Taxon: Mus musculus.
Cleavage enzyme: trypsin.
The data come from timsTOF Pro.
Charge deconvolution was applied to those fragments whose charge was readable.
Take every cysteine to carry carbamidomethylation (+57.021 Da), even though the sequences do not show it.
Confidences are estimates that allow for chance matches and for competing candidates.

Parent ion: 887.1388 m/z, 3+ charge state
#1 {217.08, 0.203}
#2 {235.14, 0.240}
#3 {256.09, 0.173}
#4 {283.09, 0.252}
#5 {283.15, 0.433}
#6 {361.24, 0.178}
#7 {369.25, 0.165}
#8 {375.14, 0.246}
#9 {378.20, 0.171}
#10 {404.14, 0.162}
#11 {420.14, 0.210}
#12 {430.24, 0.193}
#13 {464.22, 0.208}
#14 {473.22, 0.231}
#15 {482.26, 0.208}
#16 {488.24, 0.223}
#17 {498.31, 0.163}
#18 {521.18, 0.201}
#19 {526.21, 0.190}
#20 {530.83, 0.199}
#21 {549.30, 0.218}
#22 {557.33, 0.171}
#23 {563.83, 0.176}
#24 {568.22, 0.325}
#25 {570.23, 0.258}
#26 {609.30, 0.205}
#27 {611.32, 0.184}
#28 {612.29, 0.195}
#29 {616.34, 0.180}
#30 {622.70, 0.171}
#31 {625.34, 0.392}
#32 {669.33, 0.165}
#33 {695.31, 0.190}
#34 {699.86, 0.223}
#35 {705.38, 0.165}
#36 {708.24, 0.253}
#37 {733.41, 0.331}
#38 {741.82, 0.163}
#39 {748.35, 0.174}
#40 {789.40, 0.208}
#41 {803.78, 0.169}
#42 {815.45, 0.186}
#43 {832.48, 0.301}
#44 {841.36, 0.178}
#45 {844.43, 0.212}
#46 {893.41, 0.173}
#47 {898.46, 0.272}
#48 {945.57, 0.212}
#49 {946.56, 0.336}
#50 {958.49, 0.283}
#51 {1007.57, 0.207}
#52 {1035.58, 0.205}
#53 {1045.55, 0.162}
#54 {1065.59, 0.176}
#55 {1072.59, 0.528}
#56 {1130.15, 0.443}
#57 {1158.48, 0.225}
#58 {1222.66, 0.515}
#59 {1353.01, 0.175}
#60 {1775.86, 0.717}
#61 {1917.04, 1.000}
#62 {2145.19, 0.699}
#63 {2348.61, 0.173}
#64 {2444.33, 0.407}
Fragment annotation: 733.41 = y6, 832.48 = y7 +V, 945.57 = y8 +I, 1917.04 = y16, 1072.59 = y18++ +NL, 217.08 = b2 +SE, 815.45 = y7-NH3, 256.09 = b3-H2O
Possible identities: {"SEGELNLETLEEKEIIVIKDTEK": "fairly confident"}
Modifications: none; Mass error: +3.5 ppm; From protein: A-kinase anchor protein 4 (Akap4, Q60662); Location: 65-87; Organism: Mus musculus; Stretches of unproven order: S1-E2, G3-L5, N6-L7, E8-I15, I18-K23